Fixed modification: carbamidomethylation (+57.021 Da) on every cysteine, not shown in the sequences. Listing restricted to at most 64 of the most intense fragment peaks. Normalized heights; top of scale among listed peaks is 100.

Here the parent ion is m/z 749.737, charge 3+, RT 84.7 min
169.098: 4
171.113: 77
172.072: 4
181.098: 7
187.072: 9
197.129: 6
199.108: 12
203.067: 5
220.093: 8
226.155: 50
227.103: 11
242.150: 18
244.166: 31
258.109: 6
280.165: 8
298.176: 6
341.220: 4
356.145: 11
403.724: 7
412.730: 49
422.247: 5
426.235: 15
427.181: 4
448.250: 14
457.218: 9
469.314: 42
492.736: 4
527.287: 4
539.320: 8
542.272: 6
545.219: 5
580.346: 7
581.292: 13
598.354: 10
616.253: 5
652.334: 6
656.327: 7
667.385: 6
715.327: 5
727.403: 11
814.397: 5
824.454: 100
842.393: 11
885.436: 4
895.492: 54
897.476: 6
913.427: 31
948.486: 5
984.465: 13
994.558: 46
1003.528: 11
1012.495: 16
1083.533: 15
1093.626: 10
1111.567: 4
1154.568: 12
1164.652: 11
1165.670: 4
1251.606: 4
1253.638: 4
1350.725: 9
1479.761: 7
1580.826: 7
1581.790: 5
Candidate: VAAPTVQTEGEAVVAPEEPKPK
Estimated confidence: near certain, 99%
Matched intensity: 81%
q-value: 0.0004
Protein match: Caveolin-1 (cav-1, Q94051)
Location: 20-41
Protein's organism: Caenorhabditis elegans
Measured neutral mass: 2246.189 Da
Ions assigned: int(AP) (169.098) | b2+ (171.113) | int(PT-H2O) (181.098) | int(EG) (187.072) | int(PT) (199.108) | y2-H2O+ (226.155) | int(PE) (227.103) | b3+ (242.150) | y2+ (244.166) | int(GEA) (258.109) | int(PTV-H2O) (280.165) | int(PTV) (298.176) | int(AVVA) (341.220) | int(PEE) (356.145) | y7-H2O++ (403.724) | y7++ (412.730) | int(PTVQ) (426.235) | int(APEE) (427.181) | y8++ (448.250) | y4+ (469.314) | int(PTVQT) (527.287) | b6+ (539.320) | y5-H2O+ (580.346) | int(PEEPK) (581.292) | y5+ (598.354) | int(PTVQTE) (656.327) | b7+ (667.385) | y6+ (727.403) | y7+ (824.454) | y8+ (895.492) | b9+ (897.476) | y9+ (994.558) | y19++ (1003.528) | b11+ (1083.533) | y10+ (1093.626) | b12+ (1154.568) | y11+ (1164.652) | b13+ (1253.638) | y13+ (1350.725) | y14+ (1479.761) | y15+ (1580.826)

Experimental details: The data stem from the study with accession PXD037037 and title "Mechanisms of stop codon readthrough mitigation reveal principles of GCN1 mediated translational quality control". Species in the dataset: Caenorhabditis elegans and Homo sapiens. Digestion was done with trypsin. Fragmentation was carried out by HCD, with Q Exactive HF as the instrument.